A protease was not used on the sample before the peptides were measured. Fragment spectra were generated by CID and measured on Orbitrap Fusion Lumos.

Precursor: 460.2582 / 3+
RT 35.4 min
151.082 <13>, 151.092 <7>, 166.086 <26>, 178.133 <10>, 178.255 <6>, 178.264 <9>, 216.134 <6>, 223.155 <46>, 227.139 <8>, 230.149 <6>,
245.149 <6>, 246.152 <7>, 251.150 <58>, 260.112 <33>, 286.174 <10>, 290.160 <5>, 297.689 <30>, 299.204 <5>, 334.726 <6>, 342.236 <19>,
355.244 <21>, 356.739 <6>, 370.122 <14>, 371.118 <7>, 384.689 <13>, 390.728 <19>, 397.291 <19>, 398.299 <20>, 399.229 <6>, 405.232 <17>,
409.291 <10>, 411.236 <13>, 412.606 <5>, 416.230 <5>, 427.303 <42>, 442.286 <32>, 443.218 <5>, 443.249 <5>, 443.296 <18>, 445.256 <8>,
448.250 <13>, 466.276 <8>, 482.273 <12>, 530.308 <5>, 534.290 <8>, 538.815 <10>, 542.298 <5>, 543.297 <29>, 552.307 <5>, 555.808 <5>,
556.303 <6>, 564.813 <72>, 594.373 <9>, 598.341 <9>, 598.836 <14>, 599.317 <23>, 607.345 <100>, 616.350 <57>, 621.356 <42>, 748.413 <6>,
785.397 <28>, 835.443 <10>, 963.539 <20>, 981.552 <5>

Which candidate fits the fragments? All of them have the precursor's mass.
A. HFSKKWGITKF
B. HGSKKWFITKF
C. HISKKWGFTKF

Answer C: HISKKWGFTKF.

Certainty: 99%
Annotation: 166.086 -> y1; 216.134 -> int(SK); 223.155 -> a2; 230.149 -> int(TK); 251.150 -> b2; 297.689 -> b5++; 384.689 -> y6-NH3++; 390.728 -> b6++; 466.276 -> b4; 530.308 -> int(SKKW); 534.290 -> b9-H2O++; 542.298 -> y4; 543.297 -> b9++; 555.808 -> y9-H2O++; 556.303 -> y9-NH3++; 564.813 -> y9++; 594.373 -> b5; 598.341 -> b10-H2O++; 598.836 -> b10-NH3++; 599.317 -> y5; 607.345 -> b10++; 621.356 -> y10++; 785.397 -> y6